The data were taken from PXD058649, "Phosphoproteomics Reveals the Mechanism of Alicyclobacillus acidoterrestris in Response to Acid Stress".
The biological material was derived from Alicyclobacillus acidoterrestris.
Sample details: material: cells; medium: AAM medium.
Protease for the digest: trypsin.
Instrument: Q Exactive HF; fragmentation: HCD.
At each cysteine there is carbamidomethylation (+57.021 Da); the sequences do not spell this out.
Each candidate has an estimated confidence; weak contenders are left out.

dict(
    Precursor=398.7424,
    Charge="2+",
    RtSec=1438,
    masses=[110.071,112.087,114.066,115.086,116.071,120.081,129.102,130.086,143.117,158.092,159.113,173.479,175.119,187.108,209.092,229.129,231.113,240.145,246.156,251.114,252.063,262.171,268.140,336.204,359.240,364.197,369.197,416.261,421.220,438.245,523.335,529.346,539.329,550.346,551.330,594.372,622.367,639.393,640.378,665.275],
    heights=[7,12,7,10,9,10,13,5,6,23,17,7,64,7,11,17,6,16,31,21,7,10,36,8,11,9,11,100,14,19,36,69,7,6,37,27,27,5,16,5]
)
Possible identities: {"[Gln->pyro-Glu]-QRIGIAR": "98%"}
Molecular formula: C34H61N13O9 | Monoisotopic mass: 795.4715 Da | Mass error: -1.6 ppm | Bonds covered: 5 of 6 | Observed mass: 795.470 Da | Order taken from the database: Q1-R2
Fragment assignments:
175.12,y1
246.16,y2
359.24,y3
416.26,y4
529.35,y5
268.14,b2
438.25,b4
551.33,b5
622.37,b6
158.09,y1-NH3
229.13,y2-NH3
251.11,b2-NH3
364.20,b3-NH3
421.22,b4-NH3
240.15,a2
523.34,a5
594.37,a6
112.09,immonium R-NH3